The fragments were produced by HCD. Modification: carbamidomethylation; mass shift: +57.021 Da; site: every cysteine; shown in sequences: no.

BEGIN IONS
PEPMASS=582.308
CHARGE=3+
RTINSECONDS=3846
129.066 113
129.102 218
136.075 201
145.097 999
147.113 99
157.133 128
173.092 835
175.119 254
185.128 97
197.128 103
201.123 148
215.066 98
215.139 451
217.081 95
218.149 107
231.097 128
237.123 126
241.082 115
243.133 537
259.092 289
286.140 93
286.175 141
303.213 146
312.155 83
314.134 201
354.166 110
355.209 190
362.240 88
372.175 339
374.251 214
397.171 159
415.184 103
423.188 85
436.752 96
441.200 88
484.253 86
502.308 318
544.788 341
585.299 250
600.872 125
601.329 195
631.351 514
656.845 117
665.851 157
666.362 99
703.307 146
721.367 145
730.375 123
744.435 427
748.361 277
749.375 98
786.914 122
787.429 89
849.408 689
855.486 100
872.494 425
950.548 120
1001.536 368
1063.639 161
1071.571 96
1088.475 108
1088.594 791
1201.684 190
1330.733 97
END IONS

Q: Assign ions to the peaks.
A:
145.097 a2
157.133 int AL-CO
173.092 b2
175.119 y1
185.128 int AL
201.123 int LS
215.139 int LE-CO
217.081 int SE
231.097 int EE-CO
241.082 int EE-H2O
243.133 int LE
259.092 int EE
286.175 b3
303.213 y2
354.166 int LEE-H2O
372.175 int LEE
374.251 y3
436.752 y7^2
502.308 y4
544.788 y9^2
601.329 y10^2
631.351 y5
656.845 y11-H2O^2
665.851 y11^2
721.367 y12-H2O^2
730.375 y12^2
744.435 y6
786.914 y13^2
872.494 y7
1001.536 y8

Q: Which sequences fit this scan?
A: TALEELSEQLEQAKR
How sure: firm, 99%

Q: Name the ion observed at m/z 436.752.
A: The peak at m/z 436.752 is y7^2: the last 7 residues (QLEQAKR), charge 2+.

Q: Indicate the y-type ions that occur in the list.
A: y1, y2, y3, y4, y5, y6, y7, y8, y9, y10, y11, y12 and y13.

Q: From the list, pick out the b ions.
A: b2 and b3.

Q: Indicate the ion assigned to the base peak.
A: The annotation at m/z 145.097 is a2, which stands for the first 2 residues (TA), charge 1+, minus CO.